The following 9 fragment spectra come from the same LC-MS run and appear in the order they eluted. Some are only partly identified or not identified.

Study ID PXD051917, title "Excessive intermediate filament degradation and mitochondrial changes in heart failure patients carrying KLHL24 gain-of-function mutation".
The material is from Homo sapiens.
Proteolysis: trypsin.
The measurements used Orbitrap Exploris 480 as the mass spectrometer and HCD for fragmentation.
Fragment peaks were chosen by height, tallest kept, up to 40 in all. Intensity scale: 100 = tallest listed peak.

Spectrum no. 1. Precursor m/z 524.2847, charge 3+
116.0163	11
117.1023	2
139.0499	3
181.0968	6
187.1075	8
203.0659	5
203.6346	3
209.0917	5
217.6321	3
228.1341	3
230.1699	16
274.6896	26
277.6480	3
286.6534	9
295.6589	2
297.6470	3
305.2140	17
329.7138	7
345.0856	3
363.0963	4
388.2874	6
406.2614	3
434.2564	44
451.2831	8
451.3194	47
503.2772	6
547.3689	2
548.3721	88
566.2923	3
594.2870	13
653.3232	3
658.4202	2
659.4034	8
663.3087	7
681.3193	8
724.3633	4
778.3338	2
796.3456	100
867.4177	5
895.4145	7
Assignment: (tmtpro)-EC(cam)SDVQPK(tmtpro), high, 99%
Formula: C54[13C]14H113N13[15N]4O22S
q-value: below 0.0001
Fragment assignments:
451.3194  y1
548.3721  y2
274.6896  y2^2
434.2564  b1
594.2870  b2
681.3193  b3
796.3456  b4
895.4145  b5
658.4202  y3-18
659.4034  y3-17
663.3087  b3-18
778.3338  b4-18
406.2614  a1
566.2923  a2
653.3232  a3
867.4177  a5
203.0659  int. SD
228.1341  int. VQ
345.0856  int. C(cam)SD-18
363.0963  int. C(cam)SD
305.2140  whole tag

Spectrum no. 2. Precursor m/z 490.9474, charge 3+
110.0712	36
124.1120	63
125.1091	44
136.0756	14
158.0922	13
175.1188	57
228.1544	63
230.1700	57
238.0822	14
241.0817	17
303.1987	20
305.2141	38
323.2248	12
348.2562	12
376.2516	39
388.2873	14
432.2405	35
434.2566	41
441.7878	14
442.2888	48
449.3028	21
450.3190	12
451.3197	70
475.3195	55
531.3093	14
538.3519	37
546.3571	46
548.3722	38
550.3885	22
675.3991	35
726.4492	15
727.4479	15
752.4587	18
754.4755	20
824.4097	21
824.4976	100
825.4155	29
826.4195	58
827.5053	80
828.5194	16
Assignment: (tmtpro)-AVAEEESK(tmtpro), high, 99%
Formula: C51[13C]14H109N11[15N]4O22
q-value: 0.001
Fragment assignments:
451.3197  y1
538.3519  y2
376.2516  b1
475.3195  b2
546.3571  b3
675.3991  b4
348.2562  a1
305.2141  whole tag

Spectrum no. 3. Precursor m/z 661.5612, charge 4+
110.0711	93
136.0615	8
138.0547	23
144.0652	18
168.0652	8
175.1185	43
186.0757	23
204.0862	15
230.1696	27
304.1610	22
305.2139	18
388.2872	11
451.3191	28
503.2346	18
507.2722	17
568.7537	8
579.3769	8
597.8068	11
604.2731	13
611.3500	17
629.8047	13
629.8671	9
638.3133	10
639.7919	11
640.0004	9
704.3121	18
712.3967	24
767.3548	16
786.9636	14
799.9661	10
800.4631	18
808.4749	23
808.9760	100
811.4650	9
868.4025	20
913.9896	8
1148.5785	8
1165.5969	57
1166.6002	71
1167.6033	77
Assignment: (tmtpro)-SDMETHMAAEHC(cam)QVTC(cam)K(tmtpro), high, 99%
Formula: C95[13C]14H177N27[15N]4O36S4
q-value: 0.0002
Fragment assignments:
451.3191  y1
611.3500  y2
712.3967  y3
811.4650  y4
507.2722  b2
638.3133  b3
767.3548  b4
868.4025  b5
503.2346  b6^2
568.7537  b7^2
604.2731  b8^2
639.7919  b9^2
704.3121  b10^2
110.0711  immonium H
305.2139  whole tag

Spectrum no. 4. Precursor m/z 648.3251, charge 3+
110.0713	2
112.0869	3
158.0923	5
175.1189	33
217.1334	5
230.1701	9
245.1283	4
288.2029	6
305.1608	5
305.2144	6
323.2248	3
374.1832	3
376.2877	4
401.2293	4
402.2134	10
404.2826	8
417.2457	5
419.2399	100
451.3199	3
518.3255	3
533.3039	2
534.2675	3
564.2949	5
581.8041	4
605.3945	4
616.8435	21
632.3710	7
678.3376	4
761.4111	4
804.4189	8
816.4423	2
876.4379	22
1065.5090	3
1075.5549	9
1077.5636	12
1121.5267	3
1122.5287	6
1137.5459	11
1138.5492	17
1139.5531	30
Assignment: (tmtpro)-SGDNSSSSLGDVVTGTR, fairly high, 90%
Formula: C71[13C]7H132N22[15N]2O33
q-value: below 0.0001
Fragment assignments:
175.1189  y1
533.3039  y5
632.3710  y6
804.4189  y8
564.2949  b3
678.3376  b4
1139.5531  b9
158.0923  y1-17
1122.5287  b9-17
112.0869  immonium R-17
305.2144  whole tag
Probably co-isolated: (tmtpro)-VNNEDPFR [z=2] - y3 419.2399, b2 518.3255, y4 534.2675, b4 761.4111, b5 876.4379

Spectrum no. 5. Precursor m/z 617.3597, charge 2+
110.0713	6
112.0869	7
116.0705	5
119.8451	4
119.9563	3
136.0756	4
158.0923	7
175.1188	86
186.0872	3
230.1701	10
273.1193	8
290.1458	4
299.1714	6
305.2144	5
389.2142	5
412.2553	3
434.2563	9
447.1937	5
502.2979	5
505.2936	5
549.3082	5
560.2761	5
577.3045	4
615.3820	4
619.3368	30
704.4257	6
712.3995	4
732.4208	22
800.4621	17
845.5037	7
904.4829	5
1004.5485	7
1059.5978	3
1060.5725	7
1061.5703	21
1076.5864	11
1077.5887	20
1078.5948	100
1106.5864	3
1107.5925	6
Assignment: (tmtpro)-EANIIVDR, high, 99%
Formula: C47[13C]7H93N13[15N]2O17
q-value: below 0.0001
Fragment assignments:
175.1188  y1
290.1458  y2
389.2142  y3
502.2979  y4
615.3820  y5
800.4621  y7
434.2563  b1
505.2936  b2
619.3368  b3
732.4208  b4
845.5037  b5
1059.5978  b7
158.0923  y1-17
273.1193  y2-17
712.3995  y6-17
704.4257  a4
186.0872  int. AN
299.1714  int. ANI
412.2553  int. ANII
112.0869  immonium R-17
305.2144  whole tag

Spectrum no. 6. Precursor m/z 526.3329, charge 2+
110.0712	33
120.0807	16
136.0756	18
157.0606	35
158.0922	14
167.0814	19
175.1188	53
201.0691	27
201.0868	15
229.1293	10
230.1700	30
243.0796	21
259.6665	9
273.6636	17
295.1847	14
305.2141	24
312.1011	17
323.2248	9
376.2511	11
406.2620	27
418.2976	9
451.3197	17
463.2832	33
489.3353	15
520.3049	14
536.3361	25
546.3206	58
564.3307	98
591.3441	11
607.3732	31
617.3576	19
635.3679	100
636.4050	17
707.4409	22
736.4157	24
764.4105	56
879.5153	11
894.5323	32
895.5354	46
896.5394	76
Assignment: (tmtpro)-ALFAVAR, fairly high, 90%
Formula: C43[13C]7H83N11[15N]2O11
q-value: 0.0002
Fragment assignments:
175.1188  y1
376.2511  b1
489.3353  b2
636.4050  b3
707.4409  b4
158.0922  y1-17
229.1293  y2-17
120.0807  immonium F
305.2141  whole tag

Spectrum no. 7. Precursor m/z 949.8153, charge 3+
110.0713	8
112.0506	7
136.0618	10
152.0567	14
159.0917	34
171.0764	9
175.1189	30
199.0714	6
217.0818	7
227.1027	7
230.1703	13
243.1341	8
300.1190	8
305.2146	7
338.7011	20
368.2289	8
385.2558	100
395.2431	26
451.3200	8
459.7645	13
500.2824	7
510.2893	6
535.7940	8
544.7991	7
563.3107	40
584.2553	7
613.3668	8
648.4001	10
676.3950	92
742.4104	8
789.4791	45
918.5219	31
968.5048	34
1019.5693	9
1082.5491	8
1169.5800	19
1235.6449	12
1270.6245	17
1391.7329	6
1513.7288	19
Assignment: (tmtpro)-SGNLLETSEVGWTSNPEELDPIR, high, 99%
Formula: C117[13C]7H196N30[15N]2O44
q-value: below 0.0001
Fragment assignments:
175.1189  y1
385.2558  y3
500.2824  y4
613.3668  y5
742.4104  y6
968.5048  y8
1082.5491  y9
1169.5800  y10
1270.6245  y11
1513.7288  y13
563.3107  b3
676.3950  b4
789.4791  b5
918.5219  b6
1019.5693  b7
1235.6449  b9
1391.7329  b11
368.2289  y3-17
648.4001  a4
199.0714  int. SE-18
217.0818  int. SE
227.1027  int. PE
243.1341  int. LE
584.2553  int. PEELD
159.0917  immonium W
305.2146  whole tag

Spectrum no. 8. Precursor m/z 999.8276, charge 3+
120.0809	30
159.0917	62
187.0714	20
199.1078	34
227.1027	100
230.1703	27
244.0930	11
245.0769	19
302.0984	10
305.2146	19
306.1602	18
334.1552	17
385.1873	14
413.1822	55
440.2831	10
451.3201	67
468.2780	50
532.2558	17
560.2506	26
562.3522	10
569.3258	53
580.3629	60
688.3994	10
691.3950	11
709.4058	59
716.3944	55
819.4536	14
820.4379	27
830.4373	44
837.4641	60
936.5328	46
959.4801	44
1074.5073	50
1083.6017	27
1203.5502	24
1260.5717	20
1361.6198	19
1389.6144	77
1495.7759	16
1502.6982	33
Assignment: (tmtpro)-YTFNEDEGELPEWFVQEEK(tmtpro), high, 99%
Formula: C125[13C]14H199N25[15N]4O44
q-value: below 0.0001
Fragment assignments:
451.3201  y1
580.3629  y2
709.4058  y3
837.4641  y4
936.5328  y5
1083.6017  y6
1495.7759  y9
468.2780  b1
569.3258  b2
716.3944  b3
830.4373  b4
959.4801  b5
1074.5073  b6
1203.5502  b7
1260.5717  b8
1389.6144  b9
1502.6982  b10
562.3522  y2-18
691.3950  y3-18
819.4536  y4-18
820.4379  y4-17
440.2831  a1
688.3994  a3
1361.6198  a9
187.0714  int. EG
199.1078  int. PE-28
227.1027  int. PE
244.0930  int. NE
245.0769  int. ED
302.0984  int. DEG
306.1602  int. WF-28
334.1552  int. WF
413.1822  int. PEW
560.2506  int. PEWF
120.0809  immonium F
159.0917  immonium W
305.2146  whole tag

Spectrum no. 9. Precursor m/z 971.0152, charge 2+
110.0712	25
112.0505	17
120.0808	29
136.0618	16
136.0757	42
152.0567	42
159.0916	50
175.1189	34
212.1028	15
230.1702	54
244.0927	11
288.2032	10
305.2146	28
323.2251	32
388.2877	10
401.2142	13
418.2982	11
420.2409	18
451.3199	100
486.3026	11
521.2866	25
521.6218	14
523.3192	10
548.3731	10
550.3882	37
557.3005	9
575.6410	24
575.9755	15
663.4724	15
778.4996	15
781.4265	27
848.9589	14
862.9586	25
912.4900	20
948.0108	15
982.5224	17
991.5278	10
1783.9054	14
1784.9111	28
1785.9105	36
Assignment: (tmtpro)-TC(cam)NMTVLSMLPTLR, low, 60%
Fragment assignments:
175.1189  y1
288.2032  y2
486.3026  y4
305.2146  whole tag